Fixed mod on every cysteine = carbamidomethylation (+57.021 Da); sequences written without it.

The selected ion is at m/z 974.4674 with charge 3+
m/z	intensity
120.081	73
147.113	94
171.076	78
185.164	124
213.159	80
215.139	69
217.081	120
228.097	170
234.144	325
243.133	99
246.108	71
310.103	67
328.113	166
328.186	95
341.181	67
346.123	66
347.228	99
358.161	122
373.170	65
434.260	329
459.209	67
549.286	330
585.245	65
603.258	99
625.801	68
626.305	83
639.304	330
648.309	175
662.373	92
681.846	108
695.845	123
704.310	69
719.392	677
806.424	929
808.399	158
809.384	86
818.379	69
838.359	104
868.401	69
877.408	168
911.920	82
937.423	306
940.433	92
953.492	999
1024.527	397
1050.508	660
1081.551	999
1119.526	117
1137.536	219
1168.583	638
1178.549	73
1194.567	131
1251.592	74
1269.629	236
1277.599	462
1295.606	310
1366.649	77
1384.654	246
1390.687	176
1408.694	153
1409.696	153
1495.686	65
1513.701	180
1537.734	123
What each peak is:
  120.081 immonium F
  147.113 y1
  185.164 a2
  213.159 b2
  215.139 TI internal
  217.081 DT internal
  228.097 SGT-H2O internal
  234.144 y2
  243.133 EI internal
  246.108 SGT internal
  328.113 EDT-H2O internal
  328.186 b3
  346.123 EDT internal
  347.228 y3
  358.161 N[Deamidated]EI internal
  373.170 SGLD internal
  434.260 y4
  459.209 TIED internal
  549.286 y5
  639.304 b12-H2O 2+
  648.309 b12 2+
  662.373 y6
  695.845 b13-H2O 2+
  719.392 y7
  806.424 y8
  818.379 b15-NH3 2+
  868.401 b16-H2O 2+
  877.408 b16 2+
  911.920 b17-H2O 2+
  937.423 b8
  940.433 b18-H2O 2+
  953.492 y9
  1024.527 y10
  1050.508 b9
  1081.551 y11
  1119.526 b10-H2O
  1137.536 b10
  1168.583 y12
  1178.549 b23-NH3 2+
  1194.567 b11
  1269.629 y13
  1277.599 b12-H2O
  1295.606 b12
  1366.649 y14-H2O
  1384.654 y14
  1390.687 b13-H2O
  1408.694 b13
  1409.696 b13 13C
  1495.686 y15-H2O
  1513.701 y15
  1537.734 b14
Proposed sequence: VLDLDHN[Deamidated]EISGTIEDTSGAFSGLDSLSK - 99%
Error: -0.7 ppm
Bonds covered: 22 of 27
Protein match: Leucine-rich repeats and immunoglobulin-like domains protein 1 (LRIG1, Q96JA1)
Species: Homo sapiens
Observed mass: 2920.380 Da
Order taken from the database: V1-L2, L4-E8

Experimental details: The sample was obtained from Homo sapiens. The digestion used trypsin. The method of fragmentation was HCD.